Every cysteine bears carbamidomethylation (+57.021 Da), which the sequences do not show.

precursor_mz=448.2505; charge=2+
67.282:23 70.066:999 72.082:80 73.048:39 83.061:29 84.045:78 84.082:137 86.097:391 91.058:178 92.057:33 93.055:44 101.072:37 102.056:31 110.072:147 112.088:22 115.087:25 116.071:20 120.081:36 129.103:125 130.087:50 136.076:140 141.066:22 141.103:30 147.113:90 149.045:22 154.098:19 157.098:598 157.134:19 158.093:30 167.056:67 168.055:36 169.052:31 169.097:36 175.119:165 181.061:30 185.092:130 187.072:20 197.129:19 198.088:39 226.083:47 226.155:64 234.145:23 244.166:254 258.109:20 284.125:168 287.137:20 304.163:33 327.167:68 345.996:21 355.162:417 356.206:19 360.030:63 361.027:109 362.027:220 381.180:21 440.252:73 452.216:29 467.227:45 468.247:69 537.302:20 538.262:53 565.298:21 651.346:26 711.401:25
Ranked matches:
1) SPPADAIPK (fairly confident, 90%)
Molecular formula: C40H66N10O13
Cleavages seen: 3 of 8
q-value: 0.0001
Protein: Regulator of chromosome condensation (RCC1, P18754)
Organism: Homo sapiens
Residues whose order the peaks leave open: S1-P2, P3-I7
Annotation: 147.113 = y1, 244.166 = y2, 711.401 = y7, 356.206 = y7^2, 185.092 = b2, 129.103 = y1-H2O, 130.087 = y1-NH3, 226.155 = y2-H2O, 157.098 = a2, 141.103 = int. PA-CO, 169.097 = int. PA, 187.072 = int. AD, 258.109 = int. ADA, 284.125 = int. PAD, 355.162 = int. PADA, 381.180 = int. PPAD, 452.216 = int. PPADA, 468.247 = int. PADAI, 565.298 = int. PPADAI, 70.066 = immonium P, 84.082 = immonium K-NH3, 86.097 = immonium L/I

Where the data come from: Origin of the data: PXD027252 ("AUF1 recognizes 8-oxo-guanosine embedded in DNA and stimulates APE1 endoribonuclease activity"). Species of origin: Homo sapiens. Protease: trypsin. These are HCD spectra acquired on Q Exactive.